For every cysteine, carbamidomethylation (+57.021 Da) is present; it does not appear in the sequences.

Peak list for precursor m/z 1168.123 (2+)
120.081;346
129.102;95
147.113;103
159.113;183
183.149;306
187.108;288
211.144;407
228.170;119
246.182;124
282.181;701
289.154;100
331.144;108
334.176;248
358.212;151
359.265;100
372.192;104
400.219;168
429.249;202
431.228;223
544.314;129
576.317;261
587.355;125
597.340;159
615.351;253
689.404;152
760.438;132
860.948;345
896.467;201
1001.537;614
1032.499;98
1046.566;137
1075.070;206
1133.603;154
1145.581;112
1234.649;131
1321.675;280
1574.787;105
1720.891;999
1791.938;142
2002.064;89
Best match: SVFPLAPSSKSTSGGTAALGCLVK
Est. probability: 0.99
Other contenders: n/a
PTMs: only the fixed ones
Formula: C102H171N27O33S
Theoretical neutral mass: 2334.2253 Da
Intensity explained: 94%
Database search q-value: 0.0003
Observed mass: 2334.231 Da
Peptide ends: one end was not made by the enzyme
Matched peaks:
120.081;346 "imm(F)"
129.102;95 "y1-H2O"
147.113;103 "y1"
159.113;183 "a2"
183.149;306 "int(PL-CO)"
187.108;288 "b2"
211.144;407 "int(PL)"
228.170;119 "y2-H2O"
246.182;124 "y2"
282.181;701 "int(PLA)"
289.154;100 "unassigned"
331.144;108 "int(LGC)"
334.176;248 "b3"
358.212;151 "int(FPL)"
359.265;100 "y3"
372.192;104 "unassigned"
400.219;168 "int(PSSK)"
429.249;202 "int(FPLA)"
431.228;223 "b4"
544.314;129 "b5"
576.317;261 "y5"
587.355;125 "a6"
597.340;159 "b6-H2O"
615.351;253 "b6"
689.404;152 "y6"
760.438;132 "y7"
860.948;345 "y18^2"
896.467;201 "y19^2"
1001.537;614 "y21^2"
1032.499;98 "unassigned"
1046.566;137 "y11"
1075.070;206 "y22^2"
1133.603;154 "y12"
1145.581;112 "unassigned"
1234.649;131 "y13"
1321.675;280 "y14"
1574.787;105 "unassigned"
1720.891;999 "y18"
1791.938;142 "y19"
2002.064;89 "y21"

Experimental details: The sample under study is from Homo sapiens. Sample conditions: material: cord blood serum; clinical group: HLA-conferred type 1 diabetes risk; time: birth. Proteins were cut into peptides with trypsin. Data were collected with HCD fragmentation on Q Exactive HF.